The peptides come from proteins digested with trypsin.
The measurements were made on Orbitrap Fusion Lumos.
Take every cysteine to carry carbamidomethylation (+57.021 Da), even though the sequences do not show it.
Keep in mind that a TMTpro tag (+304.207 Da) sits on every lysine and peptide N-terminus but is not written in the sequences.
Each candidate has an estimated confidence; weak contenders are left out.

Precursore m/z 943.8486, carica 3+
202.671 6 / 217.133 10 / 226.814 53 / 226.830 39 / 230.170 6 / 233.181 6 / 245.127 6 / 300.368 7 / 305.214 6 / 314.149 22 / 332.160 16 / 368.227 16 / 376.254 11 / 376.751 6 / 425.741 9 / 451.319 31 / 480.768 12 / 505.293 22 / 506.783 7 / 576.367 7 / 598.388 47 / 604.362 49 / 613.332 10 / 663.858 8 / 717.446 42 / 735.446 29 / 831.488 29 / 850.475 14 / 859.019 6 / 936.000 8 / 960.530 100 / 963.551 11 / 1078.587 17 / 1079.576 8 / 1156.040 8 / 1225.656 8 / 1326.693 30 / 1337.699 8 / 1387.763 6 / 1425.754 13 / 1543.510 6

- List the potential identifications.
  #1 AEVLNEPFSLVTFDIDHFK, 99%

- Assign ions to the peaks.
  b6 = 960.530, b3 = 604.362, y2 = 598.388, b4 = 717.446, y1 = 451.319, y8 = 1326.693, b5 = 831.488, y3 = 735.446, b2 = 505.293, int PFS-H2O = 314.149, y6 = 1078.587, y3 2+ = 368.227, int PFS = 332.160, y4 = 850.475, y9 = 1425.754, y5 = 963.551, b1 = 376.254, int PF-CO = 217.133, y7 2+ = 613.332, y4 2+ = 425.741, y8 2+ = 663.858, y7 = 1225.656, a3 = 576.367, int PF = 245.127, whole tag = 305.214

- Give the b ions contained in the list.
  b1, b2, b3, b4, b5 and b6.

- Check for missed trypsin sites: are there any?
  No, none.

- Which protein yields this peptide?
  diguanylate cyclase (Bd0742, Q6MPU8), residues 182 to 200.